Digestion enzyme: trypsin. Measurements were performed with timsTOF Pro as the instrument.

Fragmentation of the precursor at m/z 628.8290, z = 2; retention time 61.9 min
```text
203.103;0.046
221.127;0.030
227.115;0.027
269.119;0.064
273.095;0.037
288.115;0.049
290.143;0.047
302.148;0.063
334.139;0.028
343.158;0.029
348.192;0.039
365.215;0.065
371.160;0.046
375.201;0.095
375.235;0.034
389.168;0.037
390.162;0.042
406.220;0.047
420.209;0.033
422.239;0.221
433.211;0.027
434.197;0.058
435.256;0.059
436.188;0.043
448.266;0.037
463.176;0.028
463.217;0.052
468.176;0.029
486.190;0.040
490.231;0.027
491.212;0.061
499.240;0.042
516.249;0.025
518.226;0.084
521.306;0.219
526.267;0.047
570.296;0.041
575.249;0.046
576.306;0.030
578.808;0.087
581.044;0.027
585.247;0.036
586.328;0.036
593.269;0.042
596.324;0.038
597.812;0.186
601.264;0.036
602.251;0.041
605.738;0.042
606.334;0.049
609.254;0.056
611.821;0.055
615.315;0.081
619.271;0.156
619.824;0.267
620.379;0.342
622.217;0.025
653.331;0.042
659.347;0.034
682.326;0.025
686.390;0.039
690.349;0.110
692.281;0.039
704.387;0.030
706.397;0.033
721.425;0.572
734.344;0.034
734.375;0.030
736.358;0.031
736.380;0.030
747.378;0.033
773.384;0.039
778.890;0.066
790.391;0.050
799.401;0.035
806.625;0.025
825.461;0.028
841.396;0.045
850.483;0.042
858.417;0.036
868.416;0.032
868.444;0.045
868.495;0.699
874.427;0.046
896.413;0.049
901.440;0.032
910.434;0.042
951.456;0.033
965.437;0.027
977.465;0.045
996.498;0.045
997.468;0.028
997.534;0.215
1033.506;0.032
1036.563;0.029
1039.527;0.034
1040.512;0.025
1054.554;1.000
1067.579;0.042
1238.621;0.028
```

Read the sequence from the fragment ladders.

The neutral mass of the precursor (m/z 628.8290, 2+) is 1255.643 Da.

y ladder as read from the C-terminus, with water plus a proton (19.018) as the base:
y? 365.215: +346.197 = an unresolved gap
y? 422.239: +57.024 = G
y? 521.306: +99.067 = V
y? 620.379: +99.073 = V
y? 721.425: +101.046 = T
y? 868.495: +147.070 = F
y? 997.534: +129.039 = E
y? 1054.554: +57.020 = G
From the end of the y ladder to the whole peptide (MH+): 202.10 = a gap consistent with A + M, or T + T

The b-ion series, read from the N-terminus, with a start of 1.007 (one proton):
b2 203.103: +202.096 = a gap consistent with A + M, or T + T
b? 389.168: +186.065 = a gap consistent with W, or A + D, or E + G
b? 736.358: +347.190 = an unresolved gap
b? 1039.527: +303.169 = a gap consistent with F + R
Step from the last b ion to MH+ less water: 199.11 = a gap consistent with A + K, or A + Q

Across the two ladders, b 1039.527 to the complement of y 365.215: 147.08 = F

That gives [202.096 Da]GEFTVVGF[199.11 Da]; these steps do not settle the rest.

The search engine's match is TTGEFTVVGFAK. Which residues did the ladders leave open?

202.096 = TT (calculated 202.095)
199.11 = AK (calculated 199.132)
Peptide mass: 1255.645 Da (calculated).

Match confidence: 0.99
Peak assignments: b2 (203.103) | int GEF (334.139) | y3-NH3 (348.192) | y3 (365.215) | b4-H2O (371.160) | int VGFA (375.201) | b4 (389.168) | y4 (422.239) | b5-H2O (518.226) | y5 (521.306) | b6-H2O (619.271) | precursor-H2O^2+ (619.824) | y6 (620.379) | y7-NH3 (704.387) | y7 (721.425) | b7 (736.358) | y8-H2O (850.483) | y8 (868.495) | b9-H2O (874.427) | y9 (997.534) | y10-H2O (1036.563) | b10 (1039.527) | y10 (1054.554)